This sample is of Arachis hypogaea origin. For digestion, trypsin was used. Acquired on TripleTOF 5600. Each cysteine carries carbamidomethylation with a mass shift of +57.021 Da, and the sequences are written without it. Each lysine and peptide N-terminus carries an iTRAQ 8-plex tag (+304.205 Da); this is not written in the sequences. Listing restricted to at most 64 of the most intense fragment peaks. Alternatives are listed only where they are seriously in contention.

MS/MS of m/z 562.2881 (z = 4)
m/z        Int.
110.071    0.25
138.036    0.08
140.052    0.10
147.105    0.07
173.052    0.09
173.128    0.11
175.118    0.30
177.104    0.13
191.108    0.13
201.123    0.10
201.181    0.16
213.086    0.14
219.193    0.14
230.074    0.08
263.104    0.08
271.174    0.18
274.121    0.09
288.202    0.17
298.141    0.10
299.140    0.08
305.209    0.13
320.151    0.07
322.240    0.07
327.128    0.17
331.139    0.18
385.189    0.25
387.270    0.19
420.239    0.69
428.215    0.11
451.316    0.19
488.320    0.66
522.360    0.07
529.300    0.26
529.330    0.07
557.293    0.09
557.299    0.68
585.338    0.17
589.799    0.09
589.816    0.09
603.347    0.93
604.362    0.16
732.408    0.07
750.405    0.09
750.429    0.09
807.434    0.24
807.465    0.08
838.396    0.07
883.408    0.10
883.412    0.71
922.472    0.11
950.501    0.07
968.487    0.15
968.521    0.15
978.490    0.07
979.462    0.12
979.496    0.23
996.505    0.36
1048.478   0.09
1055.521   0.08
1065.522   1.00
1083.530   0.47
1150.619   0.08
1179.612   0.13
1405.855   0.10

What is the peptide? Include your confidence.
DHPDNLSLAGDGFDTVIR [99%]

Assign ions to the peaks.
Imm-H at 110.071; internal LS-CO at 173.128; y1 at 175.118; internal LS at 201.123; internal PD at 213.086; internal DN at 230.074; internal FD at 263.104; y2-NH3 at 271.174; y2 at 288.202; intact tag at 305.209; internal PDN at 327.128; b4(2+) at 385.189; y3 at 387.270; b1 at 420.239; y4 at 488.320; a2 at 529.300; b2 at 557.299; y5-H2O at 585.338; b8-H2O(2+) at 589.816; y5 at 603.347; y6-H2O at 732.408; y6 at 750.405; y7 at 807.434; b5 at 883.412; y8 at 922.472; b6-H2O at 978.490; b6-NH3 at 979.462; y9 at 979.496; b6 at 996.505; b7-H2O at 1065.522; b7 at 1083.530; b8-NH3 at 1179.612